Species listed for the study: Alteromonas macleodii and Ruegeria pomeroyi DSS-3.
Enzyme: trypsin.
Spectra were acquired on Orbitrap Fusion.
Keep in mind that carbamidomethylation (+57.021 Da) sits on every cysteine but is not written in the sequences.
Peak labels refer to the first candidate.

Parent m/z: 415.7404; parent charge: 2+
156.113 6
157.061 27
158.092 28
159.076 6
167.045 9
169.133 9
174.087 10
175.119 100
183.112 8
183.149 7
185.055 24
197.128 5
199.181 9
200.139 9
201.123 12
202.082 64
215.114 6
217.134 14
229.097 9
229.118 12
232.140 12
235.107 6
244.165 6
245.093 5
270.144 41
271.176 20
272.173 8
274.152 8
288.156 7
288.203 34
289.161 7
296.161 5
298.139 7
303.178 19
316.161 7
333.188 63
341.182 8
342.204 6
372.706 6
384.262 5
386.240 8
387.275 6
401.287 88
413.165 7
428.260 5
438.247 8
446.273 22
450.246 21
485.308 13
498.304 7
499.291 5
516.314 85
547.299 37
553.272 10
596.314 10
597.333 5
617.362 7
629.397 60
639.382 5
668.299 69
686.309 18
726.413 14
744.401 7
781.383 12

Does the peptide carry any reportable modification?
No modifications to list.

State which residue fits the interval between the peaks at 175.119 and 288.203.
The observed gap, 113.084, agrees with the residue mass of leucine or isoleucine (L/I), 113.084.

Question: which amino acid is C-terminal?
R, arginine.

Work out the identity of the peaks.
175.119 [y1], 288.203 [y2], 401.287 [y3], 516.314 [y4], 629.397 [y5], 202.082 [b2], 158.092 [y1-NH3], 271.176 [y2-NH3], 384.262 [y3-NH3], 498.304 [y4-H2O], 499.291 [y4-NH3], 726.413 [y6-NH3], 185.055 [b2-NH3], 298.139 [b3-NH3], 413.165 [b4-NH3], 174.087 [a2], 201.123 [int. LD-CO], 229.118 [int. LD], 342.204 [int. LDL]

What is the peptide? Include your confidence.
SNLDLLR
Posterior probability: 99%

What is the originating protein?
Capsular polysaccharide export protein KpsC (kpsC, Q5LSL2, Ruegeria pomeroyi), residues 498 to 504.